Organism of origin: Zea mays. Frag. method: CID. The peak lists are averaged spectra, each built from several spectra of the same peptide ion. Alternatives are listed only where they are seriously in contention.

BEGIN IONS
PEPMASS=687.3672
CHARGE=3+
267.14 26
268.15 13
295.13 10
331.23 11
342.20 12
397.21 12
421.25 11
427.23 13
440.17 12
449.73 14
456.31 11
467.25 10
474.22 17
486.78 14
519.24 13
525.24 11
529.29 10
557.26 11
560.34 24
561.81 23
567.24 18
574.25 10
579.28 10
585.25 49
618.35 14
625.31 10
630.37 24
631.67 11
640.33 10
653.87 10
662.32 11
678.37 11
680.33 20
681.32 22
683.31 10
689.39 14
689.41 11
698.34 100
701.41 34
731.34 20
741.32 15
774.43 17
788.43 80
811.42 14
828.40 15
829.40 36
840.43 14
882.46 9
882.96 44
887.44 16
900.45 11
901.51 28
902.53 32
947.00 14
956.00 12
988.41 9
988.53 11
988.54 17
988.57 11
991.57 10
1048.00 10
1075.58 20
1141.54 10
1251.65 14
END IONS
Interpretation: QQAEQLLSSSSLSAADLLAK [99%]
PTMs: none; Formula: C87H150N24O33; Bonds covered: 10 of 19; Order taken from the database: Q1-Q5, A15-L17, L18-K20
Identified fragments:
ion	m/z
y3	331.23
y7-H2O^2+	342.20
b4-NH3	440.17
y11-H2O^2+	529.29
a5	557.26
b5-H2O	567.24
b5	585.25
y13^2+	625.31
y6	630.37
b6-H2O	680.33
b6-NH3	681.32
b6	698.34
y7	701.41
y8	788.43
b7	811.42
y9	901.51
y9 isotope	902.53
y10	988.57
y11	1075.58
b11-H2O	1141.54